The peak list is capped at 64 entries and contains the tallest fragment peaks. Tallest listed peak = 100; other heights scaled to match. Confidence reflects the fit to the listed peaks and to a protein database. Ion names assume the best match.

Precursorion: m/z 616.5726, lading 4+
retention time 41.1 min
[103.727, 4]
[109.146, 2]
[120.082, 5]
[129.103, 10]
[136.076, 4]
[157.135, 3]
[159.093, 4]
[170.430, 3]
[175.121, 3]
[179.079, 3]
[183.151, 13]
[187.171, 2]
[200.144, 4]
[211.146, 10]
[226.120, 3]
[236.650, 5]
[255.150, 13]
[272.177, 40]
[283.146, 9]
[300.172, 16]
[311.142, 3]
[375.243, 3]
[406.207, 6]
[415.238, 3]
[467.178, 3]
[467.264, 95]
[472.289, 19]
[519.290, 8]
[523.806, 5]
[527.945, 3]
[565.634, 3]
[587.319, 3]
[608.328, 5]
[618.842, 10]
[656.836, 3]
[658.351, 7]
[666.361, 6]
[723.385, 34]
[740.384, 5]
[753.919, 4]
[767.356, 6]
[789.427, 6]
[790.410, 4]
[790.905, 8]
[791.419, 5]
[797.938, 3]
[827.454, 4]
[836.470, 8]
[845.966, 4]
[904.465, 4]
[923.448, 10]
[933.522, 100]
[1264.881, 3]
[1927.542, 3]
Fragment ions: 175.121 y1, 375.243 y3, 472.289 y4, 236.650 y4++, 587.319 y5, 658.351 y6, 790.905 b14++, 120.082 immonium F
Call: TPDDFIKEVLHIGDPQADPTVR
Estimated probability: 0.60
Alternative assignments: none close
Measured neutral mass: 2462.261 Da
Likely co-fragmented peptide: WLPLGFLSSGR (2+), giving 300.172 b2, 406.207 y4, 519.290 y5, 666.361 y6, 723.385 y7, 836.470 y8, 933.522 y9

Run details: Biological source: Acididesulfobacillus acetoxydans. The digesting enzyme was trypsin. How were the spectra acquired? On Orbitrap Exploris 480, using HCD.